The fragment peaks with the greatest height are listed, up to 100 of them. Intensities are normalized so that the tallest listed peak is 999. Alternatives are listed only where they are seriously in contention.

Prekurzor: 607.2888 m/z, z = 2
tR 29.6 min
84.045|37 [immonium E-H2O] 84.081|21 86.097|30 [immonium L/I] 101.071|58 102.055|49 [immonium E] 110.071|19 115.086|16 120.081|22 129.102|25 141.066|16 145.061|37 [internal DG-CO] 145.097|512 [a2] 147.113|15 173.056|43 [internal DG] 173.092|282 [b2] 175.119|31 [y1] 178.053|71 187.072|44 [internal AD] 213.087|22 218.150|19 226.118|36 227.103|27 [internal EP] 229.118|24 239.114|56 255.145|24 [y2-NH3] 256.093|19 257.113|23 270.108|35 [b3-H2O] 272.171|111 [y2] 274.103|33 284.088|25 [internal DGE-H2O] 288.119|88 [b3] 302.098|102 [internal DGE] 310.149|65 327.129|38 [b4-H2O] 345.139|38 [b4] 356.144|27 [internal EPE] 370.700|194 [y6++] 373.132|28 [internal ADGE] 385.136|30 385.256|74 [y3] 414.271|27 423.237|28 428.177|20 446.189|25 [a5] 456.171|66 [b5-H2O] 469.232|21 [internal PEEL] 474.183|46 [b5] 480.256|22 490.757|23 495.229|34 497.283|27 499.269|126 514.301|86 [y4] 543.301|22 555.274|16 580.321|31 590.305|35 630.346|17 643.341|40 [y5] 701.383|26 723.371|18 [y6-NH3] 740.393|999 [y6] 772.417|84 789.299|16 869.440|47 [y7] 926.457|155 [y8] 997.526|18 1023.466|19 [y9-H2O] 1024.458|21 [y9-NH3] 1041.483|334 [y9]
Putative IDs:
* TADGEPEELPR (near certain)
Chemical formula: C50H80N14O21; Explained intensity: 76%; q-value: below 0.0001; From protein: cytochrome-c oxidase (RAM_11170, A0A9R0U7J3); Species: Amycolatopsis mediterranei; Precursor neutral mass: 1212.563 Da; Order not shown by the fragments: T1-A2

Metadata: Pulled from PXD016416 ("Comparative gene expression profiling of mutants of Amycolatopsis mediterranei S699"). The sample was sourced from Amycolatopsis mediterranei S699. Sample details: material: cells. Enzyme used for proteolysis: trypsin. Spectra were acquired on Q Exactive.